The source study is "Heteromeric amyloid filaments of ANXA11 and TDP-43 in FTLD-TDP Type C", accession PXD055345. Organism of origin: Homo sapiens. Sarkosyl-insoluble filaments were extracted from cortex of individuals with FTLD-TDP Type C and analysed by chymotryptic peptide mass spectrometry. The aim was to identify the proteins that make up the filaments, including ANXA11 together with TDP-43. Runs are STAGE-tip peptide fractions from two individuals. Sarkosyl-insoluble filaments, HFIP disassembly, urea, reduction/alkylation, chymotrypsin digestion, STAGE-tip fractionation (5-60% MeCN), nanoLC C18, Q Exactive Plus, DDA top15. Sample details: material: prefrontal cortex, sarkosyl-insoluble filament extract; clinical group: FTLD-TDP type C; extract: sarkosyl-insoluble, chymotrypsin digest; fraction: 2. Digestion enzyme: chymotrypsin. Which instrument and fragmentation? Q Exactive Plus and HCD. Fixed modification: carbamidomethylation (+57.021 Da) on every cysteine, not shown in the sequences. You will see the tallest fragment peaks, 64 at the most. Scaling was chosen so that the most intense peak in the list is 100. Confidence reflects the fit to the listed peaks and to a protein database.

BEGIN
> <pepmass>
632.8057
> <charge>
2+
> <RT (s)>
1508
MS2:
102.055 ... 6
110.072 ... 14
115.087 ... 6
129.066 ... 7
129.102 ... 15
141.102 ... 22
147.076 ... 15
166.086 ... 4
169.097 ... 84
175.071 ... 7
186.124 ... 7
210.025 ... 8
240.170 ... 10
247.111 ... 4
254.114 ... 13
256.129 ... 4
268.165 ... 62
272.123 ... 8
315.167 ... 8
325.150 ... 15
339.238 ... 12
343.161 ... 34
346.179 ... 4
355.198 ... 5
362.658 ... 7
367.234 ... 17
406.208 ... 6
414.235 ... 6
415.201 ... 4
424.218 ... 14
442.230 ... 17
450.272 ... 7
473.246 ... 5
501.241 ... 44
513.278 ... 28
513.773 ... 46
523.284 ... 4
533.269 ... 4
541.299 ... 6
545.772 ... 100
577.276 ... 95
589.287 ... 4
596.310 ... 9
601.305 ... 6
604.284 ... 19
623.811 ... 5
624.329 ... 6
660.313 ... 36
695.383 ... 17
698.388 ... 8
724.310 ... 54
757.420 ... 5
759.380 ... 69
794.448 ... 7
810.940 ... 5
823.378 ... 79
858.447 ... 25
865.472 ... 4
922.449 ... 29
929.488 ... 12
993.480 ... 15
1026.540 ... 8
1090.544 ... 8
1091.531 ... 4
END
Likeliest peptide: SSPAVVM[Oxidation]PTM[Oxidation]GR (0.99)
Mods: oxidation on M7 and oxidation on M10; Molecular formula: C51H89N15O18S2; Precursor mass error: +1.3 ppm; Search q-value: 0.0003; Source protein: Methylmalonate-semialdehyde/malonate-semialdehyde dehydrogenase [acylating], mitochondrial (ALDH6A1, Q02252); Order not shown by the fragments: P8-R12
Interpreted peaks: 545.772 (y10^2) | 577.276 (y5) | 169.097 (internal-PA) | 823.378 (y7) | 759.380 (y7-CH4SO) | 268.165 (internal-PAV) | 724.310 (y6) | 513.773 (y10-CH4SO^2) | 660.313 (y6-CH4SO) | 343.161 (b4) | 922.449 (y8) | 513.278 (y5-CH4SO) | 858.447 (y8-CH4SO) | 141.102 (internal-PA-CO) | 442.230 (b5) | 367.234 (internal-PAVV) | 993.480 (y9) | 147.076 (a2) | 325.150 (b4-H2O) | 424.218 (b5-H2O) | 254.114 (b3-H2O) | 929.488 (y9-CH4SO) | 315.167 (a4) | 1026.540 (y10-CH4SO) | 272.123 (b3) | 1090.544 (y10) | 175.071 (b2) | 362.658 (y6^2) | 541.299 (b6) | 414.235 (a5) | 355.198 (internal-SPAV) | 346.179 (internal-VVM[Oxidation]) | 247.111 (internal-VM[Oxidation]) | 523.284 (b6-H2O) | 256.129 (internal-SPA) | 589.287 (y11^2)